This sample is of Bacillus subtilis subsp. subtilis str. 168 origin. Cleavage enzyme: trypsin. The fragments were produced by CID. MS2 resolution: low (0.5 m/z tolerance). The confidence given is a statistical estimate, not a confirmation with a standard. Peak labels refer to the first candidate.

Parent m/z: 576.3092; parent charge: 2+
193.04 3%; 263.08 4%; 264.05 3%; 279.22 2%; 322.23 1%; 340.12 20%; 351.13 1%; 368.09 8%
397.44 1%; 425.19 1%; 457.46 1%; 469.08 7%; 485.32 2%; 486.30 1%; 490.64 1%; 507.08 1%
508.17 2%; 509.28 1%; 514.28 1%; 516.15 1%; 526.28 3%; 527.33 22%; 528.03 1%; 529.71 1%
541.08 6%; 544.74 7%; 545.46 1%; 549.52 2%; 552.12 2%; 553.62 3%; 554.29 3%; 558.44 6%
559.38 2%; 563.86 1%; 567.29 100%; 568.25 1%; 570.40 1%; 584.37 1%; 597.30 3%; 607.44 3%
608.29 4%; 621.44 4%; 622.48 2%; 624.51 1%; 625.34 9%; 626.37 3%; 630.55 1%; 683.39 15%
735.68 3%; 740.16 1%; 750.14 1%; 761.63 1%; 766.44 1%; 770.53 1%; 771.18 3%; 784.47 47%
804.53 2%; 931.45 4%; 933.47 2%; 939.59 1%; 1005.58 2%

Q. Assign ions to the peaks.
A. 527.33 [y5]; 683.39 [y7]; 784.47 [y8]; 931.45 [y9]; 368.09 [b2]; 469.08 [b3]; 526.28 [b4]; 625.34 [b5]; 607.44 [b5-H2O]; 193.04 [a1]; 340.12 [a2]; 597.30 [a5]; 567.29 [p-H2O++]

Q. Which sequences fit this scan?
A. [Carbamidomethyl]-YFTGVPSPVK - 0.85

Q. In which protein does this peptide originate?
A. Isocitrate dehydrogenase [NADP] (icd, P39126), residues 124 to 133.

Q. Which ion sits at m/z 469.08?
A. The peak at m/z 469.08 comes from b3, that is, the first 3 residues (YFT), charge 1+.